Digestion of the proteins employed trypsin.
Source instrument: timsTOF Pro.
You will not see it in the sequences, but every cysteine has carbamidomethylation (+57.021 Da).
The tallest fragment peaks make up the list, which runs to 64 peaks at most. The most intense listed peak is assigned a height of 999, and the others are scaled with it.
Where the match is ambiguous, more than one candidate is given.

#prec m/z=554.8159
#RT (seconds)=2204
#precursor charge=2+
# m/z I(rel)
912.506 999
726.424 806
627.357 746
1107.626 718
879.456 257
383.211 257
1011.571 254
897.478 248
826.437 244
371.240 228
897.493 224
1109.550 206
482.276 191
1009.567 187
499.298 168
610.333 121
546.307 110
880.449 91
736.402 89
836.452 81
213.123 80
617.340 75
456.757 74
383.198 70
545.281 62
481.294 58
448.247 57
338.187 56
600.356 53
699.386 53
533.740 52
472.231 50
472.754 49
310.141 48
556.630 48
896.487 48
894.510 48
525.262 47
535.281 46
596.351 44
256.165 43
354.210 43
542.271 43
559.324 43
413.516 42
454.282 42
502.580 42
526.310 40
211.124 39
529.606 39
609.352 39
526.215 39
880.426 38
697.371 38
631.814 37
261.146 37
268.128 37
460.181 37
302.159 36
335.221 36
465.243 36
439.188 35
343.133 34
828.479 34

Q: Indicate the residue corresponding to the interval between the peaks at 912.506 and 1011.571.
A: That is a gap of 99.065, so it matches valine (V) (residue mass 99.068).

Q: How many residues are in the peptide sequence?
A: A total of 9 residues.

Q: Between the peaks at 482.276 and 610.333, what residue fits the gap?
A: Taking the difference yields 128.057, in agreement with glutamine (Q), residue mass 128.059.

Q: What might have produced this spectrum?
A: PVWVQQPVR
Estimated probability: 99%

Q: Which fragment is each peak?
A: 354.210 -> y3-NH3, 371.240 -> y3, 383.211 -> b3, 448.247 -> y7-NH3^2, 454.282 -> a4, 456.757 -> y7^2, 482.276 -> b4, 499.298 -> y4, 542.271 -> WVQQ internal, 546.307 -> precursor-NH3^2, 610.333 -> b5, 627.357 -> y5, 726.424 -> y6, 912.506 -> y7, 1011.571 -> y8

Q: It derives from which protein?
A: Phosphonates transport system permease protein phnE (CCNA_00368, A0A0H3C553), residues 119 to 127.

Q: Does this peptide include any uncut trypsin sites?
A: Zero.